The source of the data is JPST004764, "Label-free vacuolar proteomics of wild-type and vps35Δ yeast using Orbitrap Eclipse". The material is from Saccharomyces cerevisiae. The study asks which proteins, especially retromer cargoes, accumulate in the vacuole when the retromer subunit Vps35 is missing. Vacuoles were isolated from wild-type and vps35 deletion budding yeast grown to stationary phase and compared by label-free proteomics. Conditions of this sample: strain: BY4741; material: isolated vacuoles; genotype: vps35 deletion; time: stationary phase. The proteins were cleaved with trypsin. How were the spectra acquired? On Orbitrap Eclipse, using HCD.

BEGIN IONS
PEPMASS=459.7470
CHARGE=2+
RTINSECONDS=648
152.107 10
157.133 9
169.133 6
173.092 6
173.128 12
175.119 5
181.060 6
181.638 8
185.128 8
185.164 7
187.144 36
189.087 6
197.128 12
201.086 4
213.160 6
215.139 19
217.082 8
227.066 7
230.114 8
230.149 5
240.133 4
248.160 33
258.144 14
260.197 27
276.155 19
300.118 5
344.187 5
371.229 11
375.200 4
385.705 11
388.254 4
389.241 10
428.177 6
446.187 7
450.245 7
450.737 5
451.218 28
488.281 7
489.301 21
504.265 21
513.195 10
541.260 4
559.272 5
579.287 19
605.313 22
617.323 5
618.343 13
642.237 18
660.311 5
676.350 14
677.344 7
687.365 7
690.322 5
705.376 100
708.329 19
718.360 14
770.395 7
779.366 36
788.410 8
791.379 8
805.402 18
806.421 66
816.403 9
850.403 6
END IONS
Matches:
#1 ISTELNNK: high
Chemical formula: C38H67N11O15
Theoretical neutral mass: 917.4818 Da
Cleavages seen: 4 of 7
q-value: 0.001
Organism: Saccharomyces cerevisiae
Stretches of unproven order: S2-T3, N6-K8
Peak annotations: 805.40 [y_7] | 173.13 [a_2] | 488.28 [y_4] | 450.74 [prec-H2O²⁺] | 617.32 [y_5] | 375.20 [y_3]
Likely interfering peptide: LTSETQLK (2+, m/z 460.26): 215.14 [b_2] | 260.20 [y_2] | 388.25 [y_3] | 489.30 [y_4] | 618.34 [y_5] | 705.38 [y_6] | 806.42 [y_7]